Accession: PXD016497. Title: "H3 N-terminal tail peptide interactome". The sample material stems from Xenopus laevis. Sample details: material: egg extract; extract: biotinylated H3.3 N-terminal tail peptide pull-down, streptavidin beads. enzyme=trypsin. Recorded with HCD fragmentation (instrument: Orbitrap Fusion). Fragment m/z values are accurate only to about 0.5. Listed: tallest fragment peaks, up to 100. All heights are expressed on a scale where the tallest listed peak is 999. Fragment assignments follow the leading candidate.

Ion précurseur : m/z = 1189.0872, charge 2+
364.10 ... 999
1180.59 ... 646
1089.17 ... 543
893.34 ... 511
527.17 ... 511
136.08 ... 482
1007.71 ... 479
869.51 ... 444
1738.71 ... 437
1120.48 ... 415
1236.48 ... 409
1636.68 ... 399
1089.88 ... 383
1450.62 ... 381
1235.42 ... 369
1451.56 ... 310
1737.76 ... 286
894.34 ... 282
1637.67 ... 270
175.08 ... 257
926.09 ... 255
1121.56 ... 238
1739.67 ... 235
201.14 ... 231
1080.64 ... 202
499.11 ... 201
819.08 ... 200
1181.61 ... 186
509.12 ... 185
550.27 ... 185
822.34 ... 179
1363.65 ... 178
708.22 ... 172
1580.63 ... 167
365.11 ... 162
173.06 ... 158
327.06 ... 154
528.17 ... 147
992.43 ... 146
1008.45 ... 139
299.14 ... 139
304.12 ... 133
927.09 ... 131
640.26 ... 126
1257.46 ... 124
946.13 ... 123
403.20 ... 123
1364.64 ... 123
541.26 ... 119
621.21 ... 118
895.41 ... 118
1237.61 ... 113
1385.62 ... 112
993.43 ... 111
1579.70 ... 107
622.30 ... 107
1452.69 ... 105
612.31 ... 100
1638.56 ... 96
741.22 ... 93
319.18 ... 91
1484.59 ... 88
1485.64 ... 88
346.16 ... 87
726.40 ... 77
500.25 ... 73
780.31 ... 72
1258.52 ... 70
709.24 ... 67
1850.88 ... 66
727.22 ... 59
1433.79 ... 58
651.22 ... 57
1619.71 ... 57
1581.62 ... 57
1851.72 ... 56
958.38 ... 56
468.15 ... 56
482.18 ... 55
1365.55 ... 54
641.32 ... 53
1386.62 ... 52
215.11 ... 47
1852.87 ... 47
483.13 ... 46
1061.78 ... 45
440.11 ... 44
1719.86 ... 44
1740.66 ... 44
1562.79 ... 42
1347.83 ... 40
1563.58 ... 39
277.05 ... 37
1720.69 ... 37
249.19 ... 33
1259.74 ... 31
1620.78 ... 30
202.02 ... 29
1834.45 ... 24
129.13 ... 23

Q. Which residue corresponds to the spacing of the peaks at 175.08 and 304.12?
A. Here the gap is 129.04, a match for glutamate (E) with its residue mass of 129.04.

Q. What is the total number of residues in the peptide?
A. The peptide is 21 residues long.

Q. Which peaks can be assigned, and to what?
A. 175.08 [y1 +R]; 304.12 [y2 +E]; 403.20 [y3 +V]; 550.27 [y4 +F]; 621.21 [y5 +A]; 708.22 [y6 +S]; 822.34 [y7 +N]; 893.34 [y8 +A]; 992.43 [y9 +V]; 1120.48 [y10 +Q]; 1235.42 [y11 +D]; 1363.65 [y12 +K]; 1450.62 [y13 +S]; 1579.70 [y14 +E]; 1636.68 [y15 +G]; 819.08 [y15^2]; 1737.76 [y16 +T]; 869.51 [y16^2]; 1850.88 [y17 +I]; 926.09 [y17^2]; 1007.71 [y18^2 +Y]; 1089.17 [y19^2 +Y]; 201.14 [b2 +SI]; 364.10 [b3 +Y]; 527.17 [b4 +Y]; 640.26 [b5 +I]; 741.22 [b6 +T]; 1257.46 [b11]; 1385.62 [b12 +Q]; 1484.59 [b13 +V]; 1562.79 [y14-17]; 1619.71 [y15-17]; 1719.86 [y16-18]; 346.16 [b3-18]; 509.12 [b4-18]; 780.31 [b7-18]; 1738.71 [b16-18]; 173.06 [a2]; 499.11 [a4]; 612.31 [a5]; 136.08 [Y immonium]; 365.11 [b3 M+1]; 528.17 [b4 M+1]; 641.32 [b5 M+1]; 709.24 [y6 M+1]; 894.34 [y8 M+1]; 993.43 [y9 M+1]; 1121.56 [y10 M+1]; 1258.52 [b11 M+1]; 1364.64 [y12 M+1]; 1386.62 [b12 M+1]; 1451.56 [y13 M+1]; 1485.64 [b13 M+1]; 1620.78 [y15-17 M+1]; 1637.67 [y15 M+1]; 1739.67 [b16-18 M+1]; 1851.72 [y17 M+1]

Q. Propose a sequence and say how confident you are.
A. SIYYITGESKDQVANSAFVER (secure)